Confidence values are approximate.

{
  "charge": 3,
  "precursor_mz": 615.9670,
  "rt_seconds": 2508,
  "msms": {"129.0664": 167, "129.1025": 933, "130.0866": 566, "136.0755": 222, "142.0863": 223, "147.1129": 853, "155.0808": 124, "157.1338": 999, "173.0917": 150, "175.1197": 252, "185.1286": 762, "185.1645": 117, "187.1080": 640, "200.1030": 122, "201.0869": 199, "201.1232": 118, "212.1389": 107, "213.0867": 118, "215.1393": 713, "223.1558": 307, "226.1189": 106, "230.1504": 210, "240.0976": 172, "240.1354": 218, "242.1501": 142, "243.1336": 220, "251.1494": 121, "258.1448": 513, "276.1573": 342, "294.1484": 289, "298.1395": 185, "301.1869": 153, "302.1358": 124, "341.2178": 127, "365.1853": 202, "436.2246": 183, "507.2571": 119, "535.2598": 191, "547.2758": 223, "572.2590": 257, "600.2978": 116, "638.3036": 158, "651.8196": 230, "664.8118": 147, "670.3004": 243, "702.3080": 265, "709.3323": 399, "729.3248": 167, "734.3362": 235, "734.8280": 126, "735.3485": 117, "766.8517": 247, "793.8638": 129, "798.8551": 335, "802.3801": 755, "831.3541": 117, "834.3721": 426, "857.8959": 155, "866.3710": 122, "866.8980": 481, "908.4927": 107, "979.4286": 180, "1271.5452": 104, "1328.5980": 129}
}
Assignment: IEK(cm)DNALDRADAAEEK
Confidence in the match: tentative
Fragment ions: 129.1025 (y1-H2O) | 130.0866 (y1-NH3) | 147.1129 (y1) | 215.1393 (a2) | 243.1336 (b2) | 258.1448 (y2-H2O) | 276.1573 (y2) | 436.2246 (y8-H2O^2) | 535.2598 (y14^3) | 547.2758 (y5) | 651.8196 (y12^2) | 709.3323 (y13^2) | 793.8638 (y14-NH3^2) | 802.3801 (y14^2) | 857.8959 (y15-H2O^2) | 866.8980 (y15^2)

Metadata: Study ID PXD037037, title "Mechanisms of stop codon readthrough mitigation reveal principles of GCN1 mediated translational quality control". Species in the dataset: Caenorhabditis elegans and Homo sapiens. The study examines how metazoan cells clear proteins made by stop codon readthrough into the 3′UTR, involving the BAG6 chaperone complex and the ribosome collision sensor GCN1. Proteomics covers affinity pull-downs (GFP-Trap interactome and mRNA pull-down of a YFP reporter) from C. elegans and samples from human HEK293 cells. Enzymatic digestion was performed using trypsin. MS instrument: Q Exactive HF | fragmentation: HCD.